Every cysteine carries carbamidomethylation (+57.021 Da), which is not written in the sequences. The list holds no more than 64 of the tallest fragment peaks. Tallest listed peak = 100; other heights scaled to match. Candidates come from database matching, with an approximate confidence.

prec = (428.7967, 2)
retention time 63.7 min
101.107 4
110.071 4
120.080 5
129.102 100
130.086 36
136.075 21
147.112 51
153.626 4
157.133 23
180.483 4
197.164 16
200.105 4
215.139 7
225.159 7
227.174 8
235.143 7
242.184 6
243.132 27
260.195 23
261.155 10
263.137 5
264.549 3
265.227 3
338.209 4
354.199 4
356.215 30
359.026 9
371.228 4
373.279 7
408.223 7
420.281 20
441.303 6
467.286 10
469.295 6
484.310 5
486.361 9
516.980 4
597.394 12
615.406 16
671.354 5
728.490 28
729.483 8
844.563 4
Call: KLEIILK
Confidence in the match: weak, 50%
Competing matches: KLELLLK, weak, 50%
I/L variants: identical fragment masses.
Measured neutral mass: 855.579 Da
Marked peaks under the best match: a1 at 101.107 | y1-H2O at 129.102 | y1-NH3 at 130.086 | y1 at 147.112 | int LE-CO at 215.139 | b2-NH3 at 225.159 | int II at 227.174 | b2 at 242.184 | int LE at 243.132 | y2 at 260.195 | b3-NH3 at 354.199 | int LEI at 356.215 | b3 at 371.228 | y3 at 373.279 | parent-NH3++ at 420.281 | b4-NH3 at 467.286 | b4 at 484.310 | y4 at 486.361 | b5 at 597.394 | y5 at 615.406 | y6 at 728.490

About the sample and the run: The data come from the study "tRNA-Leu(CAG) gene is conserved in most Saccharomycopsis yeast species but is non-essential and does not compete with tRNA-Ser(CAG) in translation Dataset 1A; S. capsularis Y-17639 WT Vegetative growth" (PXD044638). Sample organism: Saccharomycopsis capsularis. Digestion protease: trypsin. The measurements used Q Exactive as the mass spectrometer and HCD for fragmentation.